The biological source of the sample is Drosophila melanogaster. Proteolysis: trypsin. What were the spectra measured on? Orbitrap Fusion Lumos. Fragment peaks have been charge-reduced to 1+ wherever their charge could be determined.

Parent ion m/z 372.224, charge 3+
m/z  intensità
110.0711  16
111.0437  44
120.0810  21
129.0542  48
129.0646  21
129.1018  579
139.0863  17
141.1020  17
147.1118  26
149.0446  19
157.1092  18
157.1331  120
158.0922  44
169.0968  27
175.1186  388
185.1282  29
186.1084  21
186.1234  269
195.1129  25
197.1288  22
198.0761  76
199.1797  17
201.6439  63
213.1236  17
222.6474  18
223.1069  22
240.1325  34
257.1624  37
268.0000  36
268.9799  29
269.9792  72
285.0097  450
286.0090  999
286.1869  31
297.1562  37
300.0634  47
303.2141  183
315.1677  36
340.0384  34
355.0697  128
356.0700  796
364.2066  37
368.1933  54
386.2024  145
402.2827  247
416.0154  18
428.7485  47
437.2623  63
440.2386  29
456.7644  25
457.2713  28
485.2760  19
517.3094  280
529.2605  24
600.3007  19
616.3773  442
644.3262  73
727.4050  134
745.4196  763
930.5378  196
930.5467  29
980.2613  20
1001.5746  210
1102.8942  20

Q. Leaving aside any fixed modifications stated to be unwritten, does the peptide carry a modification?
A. The answer is no.

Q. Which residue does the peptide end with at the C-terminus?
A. Arginine, written R.

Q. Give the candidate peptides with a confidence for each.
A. IAGKEVDVKR
Confidence in the match: 0.99

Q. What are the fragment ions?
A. AG internal (129.0646), y1-H2O (157.1092), a2 (157.1331), y1-NH3 (158.0922), y1 (175.1186), b2 (185.1282), GK internal (186.1234), y3²⁺ (201.6439), AGK internal (257.1624), y2-NH3 (286.1869), GKE-H2O internal (297.1562), y2 (303.2141), GKE internal (315.1677), y6-H2O²⁺ (364.2066), AGKE internal (386.2024), y3 (402.2827), y7-NH3²⁺ (428.7485), y7²⁺ (437.2623), y8-H2O²⁺ (456.7644), y4 (517.3094), y5 (616.3773), y6-H2O (727.4050), y6 (745.4196), y8 (930.5378), y9 (1001.5746)

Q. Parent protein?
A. RNA-binding protein squid (sqd, Q08473), residues 201 to 210.